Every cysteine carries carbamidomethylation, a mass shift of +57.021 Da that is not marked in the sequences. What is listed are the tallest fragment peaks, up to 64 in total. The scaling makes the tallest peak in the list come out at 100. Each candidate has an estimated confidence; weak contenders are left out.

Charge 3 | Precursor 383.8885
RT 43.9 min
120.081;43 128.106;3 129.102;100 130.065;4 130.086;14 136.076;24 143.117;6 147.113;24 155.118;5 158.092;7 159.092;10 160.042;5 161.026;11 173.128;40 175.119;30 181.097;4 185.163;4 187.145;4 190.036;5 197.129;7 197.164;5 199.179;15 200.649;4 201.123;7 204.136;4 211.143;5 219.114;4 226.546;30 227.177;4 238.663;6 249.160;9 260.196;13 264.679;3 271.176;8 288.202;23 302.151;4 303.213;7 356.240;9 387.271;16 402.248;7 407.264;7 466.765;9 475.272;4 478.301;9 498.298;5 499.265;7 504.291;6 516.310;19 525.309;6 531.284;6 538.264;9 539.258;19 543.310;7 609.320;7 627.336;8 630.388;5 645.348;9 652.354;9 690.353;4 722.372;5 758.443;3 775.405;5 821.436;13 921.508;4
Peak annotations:
120.081 → imm(F)
129.102 → y1-H2O
130.086 → y1-NH3
147.113 → y1
173.128 → a2
201.123 → b2
204.136 → y3 2+
260.196 → y2
407.264 → y3
475.272 → y8 2+
478.301 → y4
525.309 → b5-H2O
543.310 → b5
722.372 → y6
821.436 → y7
Proposed sequence: TVKVDEAFLK
Certainty: 99%
Other possibilities: none found
Modifications: none
Formula: C53H88N12O16
Calculated mass: 1148.6441 Da
Error: -0.4 ppm
Matched intensity: 41%
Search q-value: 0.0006
From protein: Type II secretory pathway, component PulD (Ferpe_1676, H9UDZ1)
Position in protein: 457-466
Taxon: Fervidobacterium pennivorans
Measured neutral mass: 1148.644 Da
Termini: one end was not made by the enzyme
Order taken from the database: T1-V2

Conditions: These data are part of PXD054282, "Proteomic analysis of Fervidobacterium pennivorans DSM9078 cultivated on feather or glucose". Sample origin: Fervidobacterium pennivorans DSM 9078. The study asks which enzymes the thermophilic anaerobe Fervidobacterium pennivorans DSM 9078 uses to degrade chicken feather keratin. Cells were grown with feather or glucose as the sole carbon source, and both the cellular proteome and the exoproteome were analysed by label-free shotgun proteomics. The sample: strain: DSM 9078; genome: CP003260. The peptides result from digestion with trypsin. The instrument used was Orbitrap Exploris 480.